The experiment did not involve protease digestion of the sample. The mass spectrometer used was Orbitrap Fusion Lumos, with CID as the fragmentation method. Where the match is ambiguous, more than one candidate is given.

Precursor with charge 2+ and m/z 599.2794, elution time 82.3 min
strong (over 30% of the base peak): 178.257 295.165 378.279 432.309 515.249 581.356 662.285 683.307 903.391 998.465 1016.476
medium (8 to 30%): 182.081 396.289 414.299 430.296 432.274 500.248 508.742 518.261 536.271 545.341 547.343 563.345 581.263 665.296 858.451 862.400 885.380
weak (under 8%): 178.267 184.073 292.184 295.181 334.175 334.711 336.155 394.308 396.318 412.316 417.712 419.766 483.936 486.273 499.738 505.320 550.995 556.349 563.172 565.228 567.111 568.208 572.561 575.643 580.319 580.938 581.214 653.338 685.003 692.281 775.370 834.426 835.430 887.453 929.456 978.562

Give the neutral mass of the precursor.
Mass (neutral) 1196.544 Da, computed as (m/z − 1.00728) × 2.

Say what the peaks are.
182.081 y1, 295.165 y2, 515.249 y4, 662.285 y5, 775.370 y6, 862.400 y7, 336.155 b3, 536.271 b5, 683.307 b6, 903.391 b8, 1016.476 b9, 518.261 b5-H2O, 665.296 b6-H2O, 885.380 b8-H2O, 998.465 b9-H2O, 334.175 internal GYL

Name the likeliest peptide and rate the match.
SFTSIM(+15.99)GYLY
Match probability: 99%

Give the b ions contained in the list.
b3, b5, b6, b8 and b9.